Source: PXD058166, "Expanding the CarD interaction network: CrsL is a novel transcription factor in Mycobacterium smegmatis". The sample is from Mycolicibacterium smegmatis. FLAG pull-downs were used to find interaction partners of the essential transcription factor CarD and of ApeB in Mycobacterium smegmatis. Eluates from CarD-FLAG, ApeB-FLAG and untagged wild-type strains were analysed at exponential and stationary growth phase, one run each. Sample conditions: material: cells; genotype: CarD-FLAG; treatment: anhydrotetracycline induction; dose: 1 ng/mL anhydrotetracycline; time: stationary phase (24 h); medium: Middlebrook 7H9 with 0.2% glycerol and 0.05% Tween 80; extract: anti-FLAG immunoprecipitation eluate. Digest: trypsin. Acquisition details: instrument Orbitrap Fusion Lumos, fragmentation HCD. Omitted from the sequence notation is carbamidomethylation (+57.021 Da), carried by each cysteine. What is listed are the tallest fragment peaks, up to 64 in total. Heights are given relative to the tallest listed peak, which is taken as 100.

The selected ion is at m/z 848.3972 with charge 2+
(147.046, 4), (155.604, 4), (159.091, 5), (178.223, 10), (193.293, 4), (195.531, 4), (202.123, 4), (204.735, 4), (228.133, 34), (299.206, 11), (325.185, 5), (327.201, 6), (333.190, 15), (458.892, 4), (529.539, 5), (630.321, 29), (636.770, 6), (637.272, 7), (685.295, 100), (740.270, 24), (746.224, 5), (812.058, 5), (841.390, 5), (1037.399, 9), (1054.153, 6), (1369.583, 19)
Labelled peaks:
- 159.091: imm. W
- 228.133: b3
- 299.206: a4
- 327.201: b4
- 333.190: y2
- 630.321: y5
- 636.770: y11++
- 637.272: y11++ isotope
- 685.295: y12++
- 1369.583: y12
ID: AGVVPPAEDDDPAEWK
Assignment confidence: high, 90%
Formula: C75H110N18O27
Precursor error: +0.6 ppm
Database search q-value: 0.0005
Protein: Adenosylhomocysteinase (ahcY, A4ZHR8)
Residues: 164-179
Protein's organism: Mycolicibacterium smegmatis
Precursor neutral mass: 1694.780 Da